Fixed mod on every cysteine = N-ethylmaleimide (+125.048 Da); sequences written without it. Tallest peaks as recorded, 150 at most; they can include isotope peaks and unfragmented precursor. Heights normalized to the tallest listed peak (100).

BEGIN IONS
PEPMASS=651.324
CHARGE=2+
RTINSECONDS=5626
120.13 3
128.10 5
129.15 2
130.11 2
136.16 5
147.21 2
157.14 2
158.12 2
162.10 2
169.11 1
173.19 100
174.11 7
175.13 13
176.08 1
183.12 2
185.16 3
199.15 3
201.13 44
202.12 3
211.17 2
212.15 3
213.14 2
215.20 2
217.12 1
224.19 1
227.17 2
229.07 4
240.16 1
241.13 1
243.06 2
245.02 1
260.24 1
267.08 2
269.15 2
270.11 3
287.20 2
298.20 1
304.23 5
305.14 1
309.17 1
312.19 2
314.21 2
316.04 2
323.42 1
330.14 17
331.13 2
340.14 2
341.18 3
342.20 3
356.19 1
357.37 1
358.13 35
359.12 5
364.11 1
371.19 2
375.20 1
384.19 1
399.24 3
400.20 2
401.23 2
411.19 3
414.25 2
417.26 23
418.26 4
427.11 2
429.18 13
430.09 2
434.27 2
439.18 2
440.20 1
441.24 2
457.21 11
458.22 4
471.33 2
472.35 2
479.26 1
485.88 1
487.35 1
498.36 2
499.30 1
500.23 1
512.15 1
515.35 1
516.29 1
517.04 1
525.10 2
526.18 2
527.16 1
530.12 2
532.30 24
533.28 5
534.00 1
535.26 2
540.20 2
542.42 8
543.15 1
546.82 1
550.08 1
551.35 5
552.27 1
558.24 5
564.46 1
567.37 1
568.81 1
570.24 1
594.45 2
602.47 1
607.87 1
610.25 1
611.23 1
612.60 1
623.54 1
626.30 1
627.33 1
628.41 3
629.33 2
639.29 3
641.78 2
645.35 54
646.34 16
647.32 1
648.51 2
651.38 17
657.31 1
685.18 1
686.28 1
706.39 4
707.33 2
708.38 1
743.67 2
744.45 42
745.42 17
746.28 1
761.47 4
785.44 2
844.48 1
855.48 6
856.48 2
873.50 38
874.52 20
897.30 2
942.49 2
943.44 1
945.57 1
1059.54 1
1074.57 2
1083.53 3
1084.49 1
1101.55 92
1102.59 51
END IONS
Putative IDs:
  SICEVLDLER | 0.99
PTMs: only the fixed ones; Calculated monoisotopic mass: 1300.6333 Da; Share of listed intensity explained: 66%; Precursor neutral mass: 1300.633 Da; Residues whose order the peaks leave open: S1-I2
Marked peaks:
173.19 a2
1101.55 y8
645.35 y5
1102.59 y8 isotope
201.13 b2
744.45 y6
873.50 y7
532.30 y4
417.26 y3
874.52 y7 isotope
745.42 y6 isotope
646.34 y5 isotope
429.18 b3
175.13 y1
855.48 y7-H2O
304.23 y2
558.24 b4
551.35 y8^2
533.28 y4 isotope
418.26 y3 isotope
399.24 y3-H2O
411.19 b3-H2O
628.41 y5-NH3
1083.53 y8-H2O
639.29 b5-H2O
401.23 a3
183.12 b2-H2O
430.09 b3 isotope

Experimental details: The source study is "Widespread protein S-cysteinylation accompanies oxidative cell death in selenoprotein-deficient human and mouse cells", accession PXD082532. Organisms in this study: Homo sapiens and Mus musculus. The study asks whether disrupting selenocysteine metabolism upstream of GPX4 drives oxidative cell death, measuring protein S-cysteinylation. PSTK-knockout human HT-1080 cells and Txnrd1-knockout mouse Pfa1 cells were treated with or without buthionine sulfoximine to deplete glutathione, in the presence of liproxstatin-1, and cysteinylated, NEM-capped and unmodified cysteines were quantified in the same run. Sample details: extract: in-gel tryptic digest. Peptides were generated by digestion with trypsin. MS instrument: Orbitrap Fusion Lumos | fragmentation: HCD. Low-resolution MS/MS; allow 0.5 m/z on fragment masses.